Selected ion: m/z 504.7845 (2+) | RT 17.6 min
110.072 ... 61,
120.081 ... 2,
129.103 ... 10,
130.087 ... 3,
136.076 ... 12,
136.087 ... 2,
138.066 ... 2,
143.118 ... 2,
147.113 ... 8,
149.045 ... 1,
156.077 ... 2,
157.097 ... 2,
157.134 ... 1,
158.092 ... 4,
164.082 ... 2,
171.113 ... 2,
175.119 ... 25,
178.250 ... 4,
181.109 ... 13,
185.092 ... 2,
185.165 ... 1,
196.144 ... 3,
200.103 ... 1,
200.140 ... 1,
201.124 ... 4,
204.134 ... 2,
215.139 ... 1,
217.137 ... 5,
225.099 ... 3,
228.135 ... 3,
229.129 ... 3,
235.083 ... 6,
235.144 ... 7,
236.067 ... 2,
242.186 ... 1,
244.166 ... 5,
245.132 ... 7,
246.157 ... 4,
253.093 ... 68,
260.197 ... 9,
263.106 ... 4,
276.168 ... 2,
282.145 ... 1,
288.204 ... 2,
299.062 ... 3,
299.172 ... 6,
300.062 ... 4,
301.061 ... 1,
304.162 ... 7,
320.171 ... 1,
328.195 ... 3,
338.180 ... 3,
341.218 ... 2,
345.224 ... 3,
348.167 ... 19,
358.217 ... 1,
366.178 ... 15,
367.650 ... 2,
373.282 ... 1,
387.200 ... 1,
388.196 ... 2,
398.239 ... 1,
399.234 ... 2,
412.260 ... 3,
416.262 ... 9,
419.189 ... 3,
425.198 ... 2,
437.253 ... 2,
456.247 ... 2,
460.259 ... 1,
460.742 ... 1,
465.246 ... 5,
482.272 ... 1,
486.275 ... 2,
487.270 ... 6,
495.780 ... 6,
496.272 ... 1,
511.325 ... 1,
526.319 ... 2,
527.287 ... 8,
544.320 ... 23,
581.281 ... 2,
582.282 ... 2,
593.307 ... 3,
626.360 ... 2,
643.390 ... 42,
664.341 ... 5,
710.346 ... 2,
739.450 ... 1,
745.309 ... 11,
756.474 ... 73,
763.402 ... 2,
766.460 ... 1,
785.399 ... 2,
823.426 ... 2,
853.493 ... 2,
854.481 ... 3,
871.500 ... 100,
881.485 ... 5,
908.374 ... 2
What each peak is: 110.072 imm(H), 143.118 int(AV-CO), 158.092 y1-NH3, 171.113 int(AV), 175.119 y1, 200.103 int(QA), 200.140 int(VQ-CO), 225.099 a2, 228.135 int(VQ), 229.129 y2-NH3, 235.083 b2-H2O, 246.157 y2, 253.093 b2, 299.172 int(VQA), 328.195 y3-NH3, 338.180 a3, 341.218 int(IVQ), 345.224 y3, 348.167 b3-H2O, 366.178 b3, 398.239 int(VQAV), 399.234 y4-NH3, 416.262 y4, 437.253 a4, 456.247 int(DIVQ), 465.246 b4, 495.780 precursor-H2O++, 496.272 precursor-NH3++, 544.320 y5, 593.307 b5, 626.360 y6-NH3, 643.390 y6, 664.341 b6, 739.450 y7-NH3, 756.474 y7, 853.493 y8-H2O, 854.481 y8-NH3, 871.500 y8
Sequences that fit:
* HDIVQAVAR: high, 99%
Formula: C43H73N15O13 | Calculated mass: 1007.5512 Da | Precursor error: +3.2 ppm | Share of listed intensity explained: 71% | Cleavages seen: 8 of 8 | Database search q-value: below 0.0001 | Precursor neutral mass: 1007.554 Da | Residues the ladder does not order: none

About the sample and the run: The specimen is from Moorella thermoacetica ATCC 39073. Recorded for this sample: strain: ATCC 39073. Digestion: trypsin. The mass spectrometer used was Orbitrap Fusion Lumos, with HCD as the fragmentation method.